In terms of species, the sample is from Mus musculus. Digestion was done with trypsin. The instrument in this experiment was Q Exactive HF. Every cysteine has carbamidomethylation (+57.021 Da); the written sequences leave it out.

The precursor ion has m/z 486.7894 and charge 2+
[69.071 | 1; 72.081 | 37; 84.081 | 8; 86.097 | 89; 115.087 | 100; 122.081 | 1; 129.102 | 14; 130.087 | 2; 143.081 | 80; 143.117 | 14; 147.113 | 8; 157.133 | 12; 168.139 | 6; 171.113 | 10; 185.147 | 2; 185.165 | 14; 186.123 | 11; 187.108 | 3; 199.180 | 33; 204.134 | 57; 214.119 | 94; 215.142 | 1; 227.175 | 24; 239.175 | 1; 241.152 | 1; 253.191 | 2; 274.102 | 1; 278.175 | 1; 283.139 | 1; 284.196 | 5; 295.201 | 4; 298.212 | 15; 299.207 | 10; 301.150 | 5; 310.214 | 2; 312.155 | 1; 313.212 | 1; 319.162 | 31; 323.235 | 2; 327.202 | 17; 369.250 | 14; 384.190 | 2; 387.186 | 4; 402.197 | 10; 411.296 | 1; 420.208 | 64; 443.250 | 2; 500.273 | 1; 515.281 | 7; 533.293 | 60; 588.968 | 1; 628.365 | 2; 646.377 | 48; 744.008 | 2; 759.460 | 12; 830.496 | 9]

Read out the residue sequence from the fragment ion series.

Neutral precursor mass: 971.564 Da, from m/z 486.7894 at charge 2+.

The y ions, taken from the C-terminus, build up from water plus a proton (19.018):
y1 147.113: +128.095 = K
y2 204.134: +57.021 = G
y3 319.162: +115.028 = D
y4 420.208: +101.046 = T
y5 533.293: +113.085 = L/I
y6 646.377: +113.084 = L/I
y7 759.460: +113.083 = L/I
y8 830.496: +71.036 = A
Going from the last y ion to the whole peptide (MH+): 142.08 = a gap consistent with A + A

For the b series, read from the N-terminus and start from a proton (1.007):
b(n) 143.081: +142.074 = a gap consistent with A + A
b(n) 214.119: +71.038 = A
b(n) 327.202: +113.083 = L/I

Sequence with mass gaps: <142.074>ALLLTDGK. Leu and Ile weigh the same, so both are written L.

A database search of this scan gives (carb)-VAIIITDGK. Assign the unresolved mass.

142.074 = (carb)-V (calculated 142.074)
Whole peptide: calculated 971.565 Da, measured 971.564.

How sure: very likely
Assigned peaks:
a1	115.087
b2	214.119
imm(L/I)	86.097
b1	143.081
y4	420.208
y5	533.293
y2	204.134
y6	646.377
imm(V)	72.081
internal II-CO	199.180
y3	319.162
internal II	227.175
b3	327.202
internal AII	298.212
y1-H2O	129.102
y7	759.460
a2	186.123
y4-H2O	402.197
a3	299.207
y8	830.496
y1	147.113
imm(K-NH3)	84.081
y5-H2O	515.281
y3-H2O	301.150
internal ITDG	387.186
y2-NH3	187.108
internal IITD	443.250
y6-H2O	628.365
y1-NH3	130.087
internal AIII	411.296
internal TDG	274.102